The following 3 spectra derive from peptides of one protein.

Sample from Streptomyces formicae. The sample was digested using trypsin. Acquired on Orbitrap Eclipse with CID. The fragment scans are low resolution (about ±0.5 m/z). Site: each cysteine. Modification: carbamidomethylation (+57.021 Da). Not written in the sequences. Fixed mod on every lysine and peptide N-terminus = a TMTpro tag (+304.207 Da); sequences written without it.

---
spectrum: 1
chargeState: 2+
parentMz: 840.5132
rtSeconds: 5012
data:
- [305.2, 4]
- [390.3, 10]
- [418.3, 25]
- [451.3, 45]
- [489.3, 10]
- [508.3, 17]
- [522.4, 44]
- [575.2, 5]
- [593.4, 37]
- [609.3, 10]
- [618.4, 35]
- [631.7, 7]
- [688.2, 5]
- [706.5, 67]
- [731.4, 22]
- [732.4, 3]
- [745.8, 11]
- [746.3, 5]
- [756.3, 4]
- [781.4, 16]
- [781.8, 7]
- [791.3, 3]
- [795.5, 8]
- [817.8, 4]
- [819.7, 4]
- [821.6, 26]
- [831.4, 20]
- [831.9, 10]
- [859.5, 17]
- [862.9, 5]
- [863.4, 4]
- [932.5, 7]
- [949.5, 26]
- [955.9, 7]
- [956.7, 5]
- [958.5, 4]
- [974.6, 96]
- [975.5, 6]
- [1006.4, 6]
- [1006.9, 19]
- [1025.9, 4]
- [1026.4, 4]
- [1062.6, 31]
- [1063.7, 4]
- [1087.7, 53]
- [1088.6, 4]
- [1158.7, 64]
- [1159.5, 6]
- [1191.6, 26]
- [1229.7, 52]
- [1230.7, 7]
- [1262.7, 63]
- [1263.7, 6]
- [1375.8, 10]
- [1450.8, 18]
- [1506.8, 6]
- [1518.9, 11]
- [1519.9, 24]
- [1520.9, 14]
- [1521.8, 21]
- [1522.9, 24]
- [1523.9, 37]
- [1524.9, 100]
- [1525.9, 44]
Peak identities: [(451.3, "y1+"), (522.4, "y2+"), (593.4, "y3+"), (706.5, "y4+"), (821.6, "y5+"), (949.5, "y6+"), (1062.6, "y7+"), (1191.6, "y8+"), (1262.7, "y9+"), (418.3, "b1+"), (489.3, "b2+"), (618.4, "b3+"), (731.4, "b4+"), (859.5, "b5+"), (974.6, "b6+"), (1087.7, "b7+"), (1158.7, "b8+"), (1229.7, "b9+"), (932.5, "y6-NH3+"), (956.7, "b6-H2O+"), (390.3, "a1+"), (831.4, "precursor-H2O++"), (732.4, "b4+ isotope"), (975.5, "b6+ isotope"), (1063.7, "y7+ isotope"), (1088.6, "b7+ isotope"), (1159.5, "b8+ isotope"), (1230.7, "b9+ isotope"), (1263.7, "y9+ isotope")]
Call: LAELQDLAAK (confidence 99%)

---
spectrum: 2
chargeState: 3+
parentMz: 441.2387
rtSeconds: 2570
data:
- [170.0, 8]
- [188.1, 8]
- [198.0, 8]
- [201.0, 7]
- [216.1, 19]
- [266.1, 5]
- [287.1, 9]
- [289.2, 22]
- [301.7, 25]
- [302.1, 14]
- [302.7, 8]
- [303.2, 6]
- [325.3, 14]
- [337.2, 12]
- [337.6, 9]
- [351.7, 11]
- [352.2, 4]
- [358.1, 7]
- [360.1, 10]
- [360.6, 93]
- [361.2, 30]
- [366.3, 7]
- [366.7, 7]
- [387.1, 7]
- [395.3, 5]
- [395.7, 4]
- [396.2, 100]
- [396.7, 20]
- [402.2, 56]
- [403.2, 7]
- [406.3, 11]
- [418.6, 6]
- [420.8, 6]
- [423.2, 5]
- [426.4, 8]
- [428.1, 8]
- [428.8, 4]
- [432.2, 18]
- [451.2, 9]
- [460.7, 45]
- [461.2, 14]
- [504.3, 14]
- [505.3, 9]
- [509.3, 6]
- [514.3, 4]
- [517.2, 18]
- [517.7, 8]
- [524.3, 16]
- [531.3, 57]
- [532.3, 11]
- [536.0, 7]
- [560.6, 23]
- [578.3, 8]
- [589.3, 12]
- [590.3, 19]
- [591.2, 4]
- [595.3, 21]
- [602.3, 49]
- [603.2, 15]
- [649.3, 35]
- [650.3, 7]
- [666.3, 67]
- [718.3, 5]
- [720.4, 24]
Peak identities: [(289.2, "y2+"), (402.2, "y3+"), (531.3, "y4+"), (266.1, "y4++"), (602.3, "y5+"), (301.7, "y5++"), (337.2, "y6++"), (578.3, "b3+"), (649.3, "b4+"), (720.4, "b5+"), (360.6, "b5++"), (396.2, "b6++"), (460.7, "b7++"), (517.2, "b8++"), (514.3, "y4-NH3+"), (351.7, "b5-H2O++"), (403.2, "y3+ isotope"), (532.3, "y4+ isotope"), (603.2, "y5+ isotope"), (650.3, "b4+ isotope")]
Call: SADAAAELNR (confidence 99%)

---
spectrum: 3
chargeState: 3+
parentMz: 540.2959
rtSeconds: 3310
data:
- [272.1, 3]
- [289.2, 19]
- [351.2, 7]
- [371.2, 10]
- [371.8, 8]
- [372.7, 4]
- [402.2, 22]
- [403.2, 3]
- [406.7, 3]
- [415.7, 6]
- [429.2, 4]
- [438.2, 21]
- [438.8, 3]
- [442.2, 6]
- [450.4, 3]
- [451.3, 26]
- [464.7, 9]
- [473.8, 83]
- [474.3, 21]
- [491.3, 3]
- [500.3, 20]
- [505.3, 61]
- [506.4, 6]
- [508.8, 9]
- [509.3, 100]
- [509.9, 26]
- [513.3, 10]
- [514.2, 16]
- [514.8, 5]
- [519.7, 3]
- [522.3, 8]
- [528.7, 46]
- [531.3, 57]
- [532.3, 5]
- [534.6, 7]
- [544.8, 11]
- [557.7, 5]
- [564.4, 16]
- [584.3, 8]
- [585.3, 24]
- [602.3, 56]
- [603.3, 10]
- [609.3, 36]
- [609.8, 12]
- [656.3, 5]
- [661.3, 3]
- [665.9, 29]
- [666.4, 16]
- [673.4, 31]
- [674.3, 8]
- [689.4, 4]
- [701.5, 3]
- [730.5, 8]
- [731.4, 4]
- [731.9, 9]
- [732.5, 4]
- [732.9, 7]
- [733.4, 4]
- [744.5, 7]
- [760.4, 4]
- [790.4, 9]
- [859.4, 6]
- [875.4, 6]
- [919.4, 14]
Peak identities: [(289.2, "y2+"), (402.2, "y3+"), (531.3, "y4+"), (673.4, "y6+"), (744.5, "y7+"), (859.4, "y8+"), (557.7, "y11++"), (505.3, "b2+"), (689.4, "b4+"), (760.4, "b5+"), (875.4, "b6+"), (438.2, "b6++"), (473.8, "b7++"), (544.8, "b9++"), (609.3, "b10++"), (665.9, "b11++"), (513.3, "y4-H2O+"), (514.2, "y4-NH3+"), (464.7, "b7-H2O++"), (500.3, "b8-H2O++ or y10-H2O++"), (509.3, "y10++ or b8++"), (602.3, "y5+ or b3+"), (403.2, "y3+ isotope"), (506.4, "b2+ isotope"), (532.3, "y4+ isotope"), (674.3, "y6+ isotope")]
Call: TVPSADAAAELNR (confidence 99%)

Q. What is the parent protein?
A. Uncharacterized protein (KY5_6405c, A0A291QIZ3).

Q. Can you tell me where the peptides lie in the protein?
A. LAELQDLAAK (96-105), TVPSADAAAELNR (107-119), SADAAAELNR (110-119).

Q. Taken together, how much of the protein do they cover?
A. They account for 23 of the protein's 269 residues (9%).